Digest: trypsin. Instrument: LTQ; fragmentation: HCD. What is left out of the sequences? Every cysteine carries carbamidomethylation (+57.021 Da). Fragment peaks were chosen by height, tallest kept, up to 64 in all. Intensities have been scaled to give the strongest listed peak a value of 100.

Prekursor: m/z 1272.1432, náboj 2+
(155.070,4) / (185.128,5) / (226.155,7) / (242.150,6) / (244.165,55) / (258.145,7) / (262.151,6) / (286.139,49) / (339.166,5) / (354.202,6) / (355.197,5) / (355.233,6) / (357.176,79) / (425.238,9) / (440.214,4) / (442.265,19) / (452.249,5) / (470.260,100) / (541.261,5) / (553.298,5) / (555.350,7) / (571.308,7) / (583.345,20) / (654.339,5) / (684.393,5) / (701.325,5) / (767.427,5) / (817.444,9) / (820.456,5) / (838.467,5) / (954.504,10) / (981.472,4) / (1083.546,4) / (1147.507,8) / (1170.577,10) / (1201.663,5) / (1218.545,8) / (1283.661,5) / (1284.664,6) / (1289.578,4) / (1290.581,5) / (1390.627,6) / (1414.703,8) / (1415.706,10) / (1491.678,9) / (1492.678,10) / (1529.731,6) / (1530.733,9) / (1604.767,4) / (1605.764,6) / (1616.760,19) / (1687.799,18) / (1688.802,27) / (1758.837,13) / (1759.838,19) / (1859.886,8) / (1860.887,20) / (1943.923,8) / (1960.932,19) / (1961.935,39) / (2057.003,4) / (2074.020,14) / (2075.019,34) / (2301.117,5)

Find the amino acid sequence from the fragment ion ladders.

In neutral form, the 2+ precursor at m/z 1272.1432 has a mass of 2542.272 Da.

Stepping through the y ions from the C-terminus, beginning from water plus a proton (19.018):
y2 244.165: +225.147 = a gap that fits K + P (order open)
y(n) 817.444: +573.279 = an open gap
y(n) 954.504: +137.060 = H
y(n) 1083.546: +129.042 = E
y(n) 1170.577: +87.031 = S
y(n) 1283.661: +113.084 = L/I
y(n) 1414.703: +131.042 = M
y(n) 1529.731: +115.028 = D
y(n) 1616.760: +87.029 = S
y(n) 1687.799: +71.039 = A
y(n) 1758.837: +71.038 = A
y(n) 1859.886: +101.049 = T
Delta (MH+ - last y): 683.39 = an open gap

b series, read from the N-terminus, beginning at a proton (1.007):
b(n) 286.139: +285.132 = a gap that fits E + R, or V + W (order open)
b(n) 357.176: +71.037 = A
b(n) 470.260: +113.084 = L/I
b(n) 583.345: +113.085 = L/I
b(n) 684.393: +101.048 = T
b(n) 1960.932: +1276.539 = an open gap
b(n) 2074.020: +113.088 = L/I

From b 1960.932, y 817.444 and the neutral mass: 234.09 = a gap that fits A + Y, or F + S (order open)
From b 2074.020, y 244.165 and the neutral mass: 226.10 = a gap that fits E + P (order open)

Result: [285.132 Da]ALLTTAASDMLSEH[234.09 Da]L[226.10 Da][225.147 Da], incomplete where a mass is shown. L is written for L/I.

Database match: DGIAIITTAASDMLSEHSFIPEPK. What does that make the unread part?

285.132: DGI, 285.132 by calculation
234.09: SF, 234.100 by calculation
226.10: PE, 226.095 by calculation
225.147: PK, 225.148 by calculation
Total: 2542.263 Da calculated, 2542.272 Da from the precursor.

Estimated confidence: 99%
Peaks accounted for:
| m/z | ion |
|---|---|
| 185.128 | int(IA) |
| 226.155 | y2-H2O |
| 242.150 | int(GIA) |
| 244.165 | y2 |
| 258.145 | a3 |
| 286.139 | b3 |
| 339.166 | b4-H2O |
| 355.197 | y3-H2O |
| 355.233 | int(GIAI) |
| 357.176 | b4 |
| 442.265 | a5 |
| 452.249 | b5-H2O |
| 470.260 | b5 |
| 555.350 | a6 |
| 583.345 | b6 |
| 684.393 | b7 |
| 767.427 | b8-H2O |
| 817.444 | y7 |
| 838.467 | b9-H2O |
| 954.504 | y8 |
| 1083.546 | y9 |
| 1170.577 | y10 |
| 1283.661 | y11 |
| 1284.664 | y11 iso1 |
| 1414.703 | y12 |
| 1415.706 | y12 iso1 |
| 1529.731 | y13 |
| 1530.733 | y13 iso1 |
| 1616.760 | y14 |
| 1687.799 | y15 |
| 1688.802 | y15 iso1 |
| 1758.837 | y16 |
| 1759.838 | y16 iso1 |
| 1859.886 | y17 |
| 1960.932 | b19 |
| 1961.935 | b19 iso1 |
| 2057.003 | y19-NH3 |
| 2074.020 | b20 |
| 2075.019 | b20 iso1 |